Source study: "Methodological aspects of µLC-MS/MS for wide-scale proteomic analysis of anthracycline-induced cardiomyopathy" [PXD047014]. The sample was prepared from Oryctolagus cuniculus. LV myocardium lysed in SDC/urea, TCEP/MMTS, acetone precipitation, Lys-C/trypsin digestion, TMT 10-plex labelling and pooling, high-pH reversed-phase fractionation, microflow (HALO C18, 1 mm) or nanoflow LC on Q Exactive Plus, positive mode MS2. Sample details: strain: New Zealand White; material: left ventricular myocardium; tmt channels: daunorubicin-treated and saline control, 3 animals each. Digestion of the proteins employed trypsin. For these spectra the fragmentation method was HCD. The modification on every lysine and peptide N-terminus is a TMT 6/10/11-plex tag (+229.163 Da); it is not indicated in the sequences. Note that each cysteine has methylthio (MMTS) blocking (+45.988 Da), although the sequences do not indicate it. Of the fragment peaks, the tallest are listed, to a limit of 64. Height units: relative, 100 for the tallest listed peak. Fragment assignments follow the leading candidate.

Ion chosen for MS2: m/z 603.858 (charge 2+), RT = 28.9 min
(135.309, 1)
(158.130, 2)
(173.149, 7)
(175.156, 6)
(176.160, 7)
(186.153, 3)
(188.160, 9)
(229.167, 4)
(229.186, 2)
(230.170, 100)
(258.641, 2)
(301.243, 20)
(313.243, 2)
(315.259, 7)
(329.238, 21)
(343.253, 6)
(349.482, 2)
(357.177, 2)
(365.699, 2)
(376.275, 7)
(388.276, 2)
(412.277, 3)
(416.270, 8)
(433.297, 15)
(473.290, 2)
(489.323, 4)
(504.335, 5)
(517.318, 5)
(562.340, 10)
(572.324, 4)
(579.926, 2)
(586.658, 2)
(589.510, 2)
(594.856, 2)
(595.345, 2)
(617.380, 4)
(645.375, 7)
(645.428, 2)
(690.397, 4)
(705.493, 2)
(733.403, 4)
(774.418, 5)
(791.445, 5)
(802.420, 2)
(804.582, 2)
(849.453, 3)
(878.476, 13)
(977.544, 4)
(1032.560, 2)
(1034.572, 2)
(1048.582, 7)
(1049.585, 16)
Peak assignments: 376.275 is y1 | 433.297 is y2 | 562.340 is y3 | 690.397 is y4 | 791.445 is y5 | 878.476 is y6 | 329.238 is b1 | 416.270 is b2 | 517.318 is b3 | 645.375 is b4 | 774.418 is b5 | 301.243 is a1 | 388.276 is a2 | 489.323 is a3 | 617.380 is a4 | 594.856 is p-18^2+ | 595.345 is p-17^2+ | 230.170 is cleaved tag
ID: VSTQEGK
Conf.: secure
Alternative assignments: nothing close
PTMs: only the fixed ones | Molecular formula: C46[13C]8H93N11[15N]2O17 | Calculated mass: 1205.7021 Da | Bonds covered: 6 of 6 | Stretches of unproven order: none